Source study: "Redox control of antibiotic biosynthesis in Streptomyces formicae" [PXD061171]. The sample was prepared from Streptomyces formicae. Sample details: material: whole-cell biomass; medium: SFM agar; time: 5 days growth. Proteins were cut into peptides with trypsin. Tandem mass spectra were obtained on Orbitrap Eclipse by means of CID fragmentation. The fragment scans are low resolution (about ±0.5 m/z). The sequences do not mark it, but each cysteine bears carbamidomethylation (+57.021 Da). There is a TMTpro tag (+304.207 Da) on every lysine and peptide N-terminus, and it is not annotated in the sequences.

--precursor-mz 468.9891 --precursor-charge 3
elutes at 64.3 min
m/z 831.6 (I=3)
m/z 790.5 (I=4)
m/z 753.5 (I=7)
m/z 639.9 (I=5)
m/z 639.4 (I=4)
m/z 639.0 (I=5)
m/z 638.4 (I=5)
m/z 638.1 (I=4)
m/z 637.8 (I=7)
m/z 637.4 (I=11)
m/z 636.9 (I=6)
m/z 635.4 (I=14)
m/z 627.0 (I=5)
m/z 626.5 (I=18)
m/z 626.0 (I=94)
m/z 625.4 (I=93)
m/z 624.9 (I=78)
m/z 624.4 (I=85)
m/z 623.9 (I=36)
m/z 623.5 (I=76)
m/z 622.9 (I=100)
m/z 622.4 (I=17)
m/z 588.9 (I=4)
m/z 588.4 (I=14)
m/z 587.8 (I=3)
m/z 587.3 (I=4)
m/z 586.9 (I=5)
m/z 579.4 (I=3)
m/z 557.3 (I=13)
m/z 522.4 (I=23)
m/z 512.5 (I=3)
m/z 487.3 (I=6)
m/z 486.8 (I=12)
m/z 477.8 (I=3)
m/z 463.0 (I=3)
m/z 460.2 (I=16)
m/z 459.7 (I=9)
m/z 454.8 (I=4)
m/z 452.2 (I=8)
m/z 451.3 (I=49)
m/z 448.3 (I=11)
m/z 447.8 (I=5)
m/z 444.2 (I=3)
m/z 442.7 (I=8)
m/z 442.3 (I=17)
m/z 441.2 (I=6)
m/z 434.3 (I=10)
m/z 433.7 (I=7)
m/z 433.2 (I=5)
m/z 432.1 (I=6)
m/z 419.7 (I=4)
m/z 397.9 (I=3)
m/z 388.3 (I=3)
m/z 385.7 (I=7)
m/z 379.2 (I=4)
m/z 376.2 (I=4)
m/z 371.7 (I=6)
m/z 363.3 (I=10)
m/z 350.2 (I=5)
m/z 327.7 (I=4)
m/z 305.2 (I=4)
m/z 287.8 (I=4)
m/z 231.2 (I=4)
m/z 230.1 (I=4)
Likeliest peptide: RLPVIAK
Match probability: 90%
Mods: only the fixed ones
Theoretical neutral mass: 1403.9474 Da
Intensity explained: 14%
Observed mass: 1403.945 Da
Order not fixed by the main ion series: R1-L2, P3-V4
Labelled peaks: 434.3 [y1-NH3], 442.3 [b5++], 451.3 [y1], 452.2 [y1 13C], 522.4 [y2], 557.3 [b2-NH3], 635.4 [y3], 831.6 [y5]